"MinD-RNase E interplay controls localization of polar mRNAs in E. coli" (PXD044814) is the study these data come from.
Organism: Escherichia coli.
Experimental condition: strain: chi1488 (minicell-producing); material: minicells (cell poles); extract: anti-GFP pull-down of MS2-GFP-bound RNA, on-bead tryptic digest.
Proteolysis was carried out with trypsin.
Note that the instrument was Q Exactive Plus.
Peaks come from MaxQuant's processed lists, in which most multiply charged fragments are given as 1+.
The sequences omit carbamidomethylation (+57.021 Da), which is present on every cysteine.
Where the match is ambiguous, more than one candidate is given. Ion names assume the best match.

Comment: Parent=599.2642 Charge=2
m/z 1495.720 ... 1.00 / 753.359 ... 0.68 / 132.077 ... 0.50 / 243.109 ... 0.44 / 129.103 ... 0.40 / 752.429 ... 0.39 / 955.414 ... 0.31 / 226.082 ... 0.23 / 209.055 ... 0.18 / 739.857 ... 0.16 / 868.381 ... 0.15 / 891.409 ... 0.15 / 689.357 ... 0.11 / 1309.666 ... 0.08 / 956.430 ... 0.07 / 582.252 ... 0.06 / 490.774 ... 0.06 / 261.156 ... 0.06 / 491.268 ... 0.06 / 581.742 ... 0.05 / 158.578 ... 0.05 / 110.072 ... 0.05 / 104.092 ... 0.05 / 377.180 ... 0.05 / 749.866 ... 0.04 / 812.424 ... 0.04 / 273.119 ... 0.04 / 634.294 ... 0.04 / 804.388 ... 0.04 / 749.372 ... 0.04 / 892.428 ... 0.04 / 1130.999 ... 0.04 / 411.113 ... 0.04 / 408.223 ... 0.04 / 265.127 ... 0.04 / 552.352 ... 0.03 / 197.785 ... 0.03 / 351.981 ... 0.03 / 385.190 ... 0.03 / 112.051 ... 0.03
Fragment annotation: 261.156 -> y_2 +NK | 408.223 -> y_3 +F | 753.359 -> y_6 +PTM[+15.9949] | 377.180 -> y_6++ | 868.381 -> y_7 +D | 955.414 -> y_8 +S | 243.109 -> b_2 +NQ | 129.103 -> y_1-H2O | 689.357 -> y_6-CH4SO | 804.388 -> y_7-CH4SO | 226.082 -> b_2-NH3
Top candidate: NQSDPTM[+15.9949]FNK - secure
Elemental formula: C49H76N14O19S | Matched intensity: 42% | Protein match: Acetolactate synthase isozyme 1 small subunit (ilvN, P0ADG0) | Species: Escherichia coli | Order not fixed by the main ion series: N1-Q2, P5-M7, N9-K10